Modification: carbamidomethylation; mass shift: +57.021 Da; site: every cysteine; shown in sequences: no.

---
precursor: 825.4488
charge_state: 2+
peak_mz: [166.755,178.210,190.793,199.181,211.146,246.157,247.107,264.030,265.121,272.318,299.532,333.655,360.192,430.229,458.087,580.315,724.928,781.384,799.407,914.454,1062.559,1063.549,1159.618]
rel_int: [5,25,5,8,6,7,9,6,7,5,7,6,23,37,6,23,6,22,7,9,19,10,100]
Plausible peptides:
  YTLLPPLAPPEPDAR	0.90
Elemental formula: C77H120N18O22; Calculated monoisotopic mass: 1648.8825 Da; Mass error: +0.4 ppm; Bonds covered: 5 of 14; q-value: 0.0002; Organism: Trichoplusia ni; Order taken from the database: Y1-T2, P6-A8, P9-D13, A14-R15
Labelled peaks: y11 at 1159.618, b3-H2O at 360.192, y11++ at 580.315, y7 at 781.384, y10 at 1062.559, b2-H2O at 247.107, y2 at 246.157, b2 at 265.121, int. LP at 211.146

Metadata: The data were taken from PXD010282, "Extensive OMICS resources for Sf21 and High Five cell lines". Species in the dataset: Spodoptera frugiperda and Trichoplusia ni. Enzyme used for proteolysis: trypsin. Fragment peaks have been charge-reduced to 1+ wherever their charge could be determined.